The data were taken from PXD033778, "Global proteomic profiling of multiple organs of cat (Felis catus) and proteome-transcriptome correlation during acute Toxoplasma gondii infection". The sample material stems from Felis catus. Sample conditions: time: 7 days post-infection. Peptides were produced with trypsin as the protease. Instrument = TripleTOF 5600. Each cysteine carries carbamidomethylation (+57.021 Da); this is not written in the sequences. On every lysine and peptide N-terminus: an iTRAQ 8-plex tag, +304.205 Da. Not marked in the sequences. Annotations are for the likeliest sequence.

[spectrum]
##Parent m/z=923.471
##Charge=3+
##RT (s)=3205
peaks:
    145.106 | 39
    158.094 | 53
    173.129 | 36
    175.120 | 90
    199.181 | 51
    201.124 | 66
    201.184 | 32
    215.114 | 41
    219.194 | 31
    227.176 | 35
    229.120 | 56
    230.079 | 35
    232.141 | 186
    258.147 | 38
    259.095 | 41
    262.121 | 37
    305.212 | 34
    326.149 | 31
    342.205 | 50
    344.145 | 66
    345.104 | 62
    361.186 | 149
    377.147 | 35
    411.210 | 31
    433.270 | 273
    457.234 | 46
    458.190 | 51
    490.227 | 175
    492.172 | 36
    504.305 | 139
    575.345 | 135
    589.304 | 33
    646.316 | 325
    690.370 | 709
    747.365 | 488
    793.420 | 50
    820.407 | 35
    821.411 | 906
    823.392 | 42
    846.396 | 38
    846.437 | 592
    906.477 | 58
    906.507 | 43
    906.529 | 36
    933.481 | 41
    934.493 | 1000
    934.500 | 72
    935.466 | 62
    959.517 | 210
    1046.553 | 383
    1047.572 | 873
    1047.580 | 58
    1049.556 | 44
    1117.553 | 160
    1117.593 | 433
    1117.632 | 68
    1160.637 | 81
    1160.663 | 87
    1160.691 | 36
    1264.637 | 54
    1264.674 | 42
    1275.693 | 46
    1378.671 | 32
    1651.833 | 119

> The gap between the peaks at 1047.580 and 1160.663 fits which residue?
The residue matching the gap of 113.083 is leucine or isoleucine (L/I), residue mass 113.084.

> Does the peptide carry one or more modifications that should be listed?
No modification to report.

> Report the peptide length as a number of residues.
It has 23 residues.

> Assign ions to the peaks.
175.120 is y1, 232.141 is y2, 361.186 is y3, 490.227 is y4, 589.304 is y5, 646.316 is y6, 747.365 is y7, 846.437 is y8, 959.517 is y9, 1046.553 is y10, 1117.593 is y11, 1264.637 is y12, 1378.671 is y13, 433.270 is b1, 504.305 is b2, 575.345 is b3, 690.370 is b4, 821.411 is b5, 934.500 is b6, 1047.580 is b7, 1160.663 is b8, 1275.693 is b9, 1651.833 is b12, 158.094 is y1-NH3, 215.114 is y2-NH3, 793.420 is a5, 906.507 is a6, 173.129 is internal-SI-CO, 199.181 is internal-IL-CO, 201.124 is internal-SI, 227.176 is internal-IL, 229.120 is internal-LD, 230.079 is internal-DN, 258.147 is internal-VTG, 259.095 is internal-EE, 262.121 is internal-NF, 342.205 is internal-LLD, 344.145 is internal-LDD, 345.104 is internal-DDN, 377.147 is internal-DNF, 457.234 is internal-LLDD, 458.190 is internal-LDDN, 492.172 is internal-DDNF, 305.212 is intact tag

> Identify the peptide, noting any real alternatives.
QAADMILLDDNFASIVTGVEEGR
ID confidence: 0.99

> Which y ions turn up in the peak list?
y1, y2, y3, y4, y5, y6, y7, y8, y9, y10, y11, y12 and y13.